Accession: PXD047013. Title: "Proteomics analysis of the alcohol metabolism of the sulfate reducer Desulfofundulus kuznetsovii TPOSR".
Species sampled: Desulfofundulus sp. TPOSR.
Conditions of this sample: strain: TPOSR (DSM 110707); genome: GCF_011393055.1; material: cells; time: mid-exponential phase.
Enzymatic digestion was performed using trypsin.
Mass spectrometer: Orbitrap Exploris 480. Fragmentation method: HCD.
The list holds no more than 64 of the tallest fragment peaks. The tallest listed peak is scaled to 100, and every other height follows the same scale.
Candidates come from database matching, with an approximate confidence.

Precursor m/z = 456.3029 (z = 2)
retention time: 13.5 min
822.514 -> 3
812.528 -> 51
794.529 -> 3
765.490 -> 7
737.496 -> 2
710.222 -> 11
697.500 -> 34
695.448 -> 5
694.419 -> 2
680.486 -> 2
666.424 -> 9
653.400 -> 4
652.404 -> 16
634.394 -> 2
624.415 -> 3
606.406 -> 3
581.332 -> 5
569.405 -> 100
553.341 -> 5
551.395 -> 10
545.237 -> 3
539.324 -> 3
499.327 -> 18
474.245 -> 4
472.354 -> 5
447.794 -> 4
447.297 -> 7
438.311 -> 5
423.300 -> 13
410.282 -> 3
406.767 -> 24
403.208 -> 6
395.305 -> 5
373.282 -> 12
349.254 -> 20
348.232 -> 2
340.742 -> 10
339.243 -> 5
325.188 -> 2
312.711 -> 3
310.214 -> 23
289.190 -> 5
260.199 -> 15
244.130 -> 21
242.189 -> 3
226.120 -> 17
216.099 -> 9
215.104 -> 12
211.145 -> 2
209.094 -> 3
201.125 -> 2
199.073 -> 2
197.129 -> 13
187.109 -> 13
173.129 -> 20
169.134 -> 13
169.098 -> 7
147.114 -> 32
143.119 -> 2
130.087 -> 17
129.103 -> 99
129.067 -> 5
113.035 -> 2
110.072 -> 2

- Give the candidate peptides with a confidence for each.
  VDKPVLLK - 99%

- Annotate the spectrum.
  {"y1": 147.114, "y2": 260.199, "y3": 373.282, "y4": 472.354, "y5": 569.405, "y6": 697.500, "y6++": 349.254, "y7": 812.528, "y7++": 406.767, "b2": 215.104, "b5": 539.324, "b6": 652.404, "b7": 765.490, "y1-H2O": 129.103, "y1-NH3": 130.087, "y2-H2O": 242.189, "y6-NH3++": 340.742, "b3-H2O": 325.188, "b6-H2O": 634.394, "a2": 187.109, "a6": 624.415, "a7": 737.496, "p-H2O++": 447.297, "p-NH3++": 447.794, "internal PV-CO": 169.134, "internal PV": 197.129, "internal DK": 244.130, "internal PVL": 310.214, "internal PVLL": 423.300, "internal KPVL": 438.311}

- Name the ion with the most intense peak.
  At m/z 569.405 the ion is y5, which denotes the last 5 residues (PVLLK), charge 1+.

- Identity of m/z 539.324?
  The ion b5 gives the peak at m/z 539.324; it corresponds to the first 5 residues (VDKPV), charge 1+.

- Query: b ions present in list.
  b2, b5, b6 and b7.

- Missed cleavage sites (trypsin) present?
  None present.